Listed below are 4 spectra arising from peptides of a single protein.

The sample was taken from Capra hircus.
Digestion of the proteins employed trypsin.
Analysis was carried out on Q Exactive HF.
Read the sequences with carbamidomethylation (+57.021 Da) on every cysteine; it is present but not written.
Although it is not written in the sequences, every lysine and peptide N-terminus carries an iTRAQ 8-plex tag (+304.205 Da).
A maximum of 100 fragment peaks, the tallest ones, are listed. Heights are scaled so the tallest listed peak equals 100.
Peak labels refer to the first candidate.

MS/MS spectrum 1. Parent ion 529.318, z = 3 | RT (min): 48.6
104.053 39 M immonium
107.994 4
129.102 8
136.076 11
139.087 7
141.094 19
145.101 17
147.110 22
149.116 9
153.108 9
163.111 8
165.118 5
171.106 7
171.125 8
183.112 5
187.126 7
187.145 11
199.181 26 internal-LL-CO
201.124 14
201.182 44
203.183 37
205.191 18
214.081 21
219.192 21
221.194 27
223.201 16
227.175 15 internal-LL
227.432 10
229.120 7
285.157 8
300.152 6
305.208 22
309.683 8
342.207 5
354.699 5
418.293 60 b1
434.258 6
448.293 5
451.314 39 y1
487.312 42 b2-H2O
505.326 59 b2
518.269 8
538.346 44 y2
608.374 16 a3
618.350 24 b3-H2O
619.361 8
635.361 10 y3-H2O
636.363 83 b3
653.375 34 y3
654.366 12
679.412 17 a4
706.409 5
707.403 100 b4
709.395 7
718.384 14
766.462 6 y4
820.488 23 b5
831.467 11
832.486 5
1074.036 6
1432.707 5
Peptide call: LSMALLDSK (99%)

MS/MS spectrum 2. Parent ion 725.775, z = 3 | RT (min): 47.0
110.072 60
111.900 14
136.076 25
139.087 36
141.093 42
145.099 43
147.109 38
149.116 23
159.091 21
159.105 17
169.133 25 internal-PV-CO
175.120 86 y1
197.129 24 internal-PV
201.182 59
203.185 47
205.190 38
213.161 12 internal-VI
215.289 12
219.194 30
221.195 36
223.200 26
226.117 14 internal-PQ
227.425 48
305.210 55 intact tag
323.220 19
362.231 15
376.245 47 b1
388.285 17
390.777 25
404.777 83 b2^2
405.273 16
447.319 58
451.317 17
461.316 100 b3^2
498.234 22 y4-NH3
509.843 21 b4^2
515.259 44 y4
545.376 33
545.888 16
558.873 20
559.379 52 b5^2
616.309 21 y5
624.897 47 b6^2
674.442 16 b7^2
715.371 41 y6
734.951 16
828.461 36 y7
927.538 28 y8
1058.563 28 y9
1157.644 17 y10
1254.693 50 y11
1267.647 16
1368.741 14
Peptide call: AKLPVMVIVTPQDR (99%)

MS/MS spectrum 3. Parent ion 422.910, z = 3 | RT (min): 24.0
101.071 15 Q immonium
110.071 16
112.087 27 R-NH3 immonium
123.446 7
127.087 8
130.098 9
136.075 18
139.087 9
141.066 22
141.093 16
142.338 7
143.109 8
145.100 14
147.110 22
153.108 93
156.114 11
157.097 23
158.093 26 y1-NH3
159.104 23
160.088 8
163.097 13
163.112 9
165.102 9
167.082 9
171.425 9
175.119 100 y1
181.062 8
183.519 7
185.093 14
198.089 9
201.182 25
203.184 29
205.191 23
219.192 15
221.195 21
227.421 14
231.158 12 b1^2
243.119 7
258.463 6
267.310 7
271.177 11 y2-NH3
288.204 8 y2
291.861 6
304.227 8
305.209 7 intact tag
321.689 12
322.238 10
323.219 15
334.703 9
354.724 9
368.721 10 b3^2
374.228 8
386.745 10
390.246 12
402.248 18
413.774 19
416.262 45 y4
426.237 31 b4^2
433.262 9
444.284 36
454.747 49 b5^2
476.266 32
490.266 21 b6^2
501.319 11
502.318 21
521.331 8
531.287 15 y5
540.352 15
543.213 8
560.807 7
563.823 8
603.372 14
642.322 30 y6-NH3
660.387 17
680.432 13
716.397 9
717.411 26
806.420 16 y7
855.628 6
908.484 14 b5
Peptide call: RFQDGAIR (98%)

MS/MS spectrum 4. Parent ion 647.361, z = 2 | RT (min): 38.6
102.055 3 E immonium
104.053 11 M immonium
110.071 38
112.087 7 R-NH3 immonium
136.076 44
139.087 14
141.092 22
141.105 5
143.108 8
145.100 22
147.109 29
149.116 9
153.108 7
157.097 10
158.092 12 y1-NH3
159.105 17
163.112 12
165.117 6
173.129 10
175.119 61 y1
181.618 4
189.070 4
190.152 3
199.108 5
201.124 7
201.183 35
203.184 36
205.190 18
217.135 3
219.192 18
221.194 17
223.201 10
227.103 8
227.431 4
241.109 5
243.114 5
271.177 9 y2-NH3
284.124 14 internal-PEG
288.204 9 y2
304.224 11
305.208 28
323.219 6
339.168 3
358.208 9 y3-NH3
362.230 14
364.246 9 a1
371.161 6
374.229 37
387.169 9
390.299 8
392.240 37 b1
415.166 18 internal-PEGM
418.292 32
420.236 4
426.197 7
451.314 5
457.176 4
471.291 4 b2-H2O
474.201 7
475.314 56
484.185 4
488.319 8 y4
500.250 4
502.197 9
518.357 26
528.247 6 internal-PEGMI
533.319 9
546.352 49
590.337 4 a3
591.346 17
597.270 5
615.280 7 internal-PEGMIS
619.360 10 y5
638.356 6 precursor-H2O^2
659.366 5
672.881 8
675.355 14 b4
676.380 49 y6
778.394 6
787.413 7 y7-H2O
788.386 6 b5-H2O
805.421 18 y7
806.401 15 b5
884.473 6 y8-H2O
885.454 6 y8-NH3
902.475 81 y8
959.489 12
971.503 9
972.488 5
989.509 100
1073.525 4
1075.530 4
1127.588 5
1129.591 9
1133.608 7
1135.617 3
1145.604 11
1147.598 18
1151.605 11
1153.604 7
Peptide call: SPEGMISLR (99%)

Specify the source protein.
Nucleolar protein 6 (NOL6, A0A452E9A4).

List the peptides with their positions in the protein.
LSMALLDSK (443-451), RFQDGAIR (591-598), SPEGMISLR (811-819), AKLPVMVIVTPQDR (942-955).

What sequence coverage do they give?
Sequence coverage: 40/1146 residues, 3%.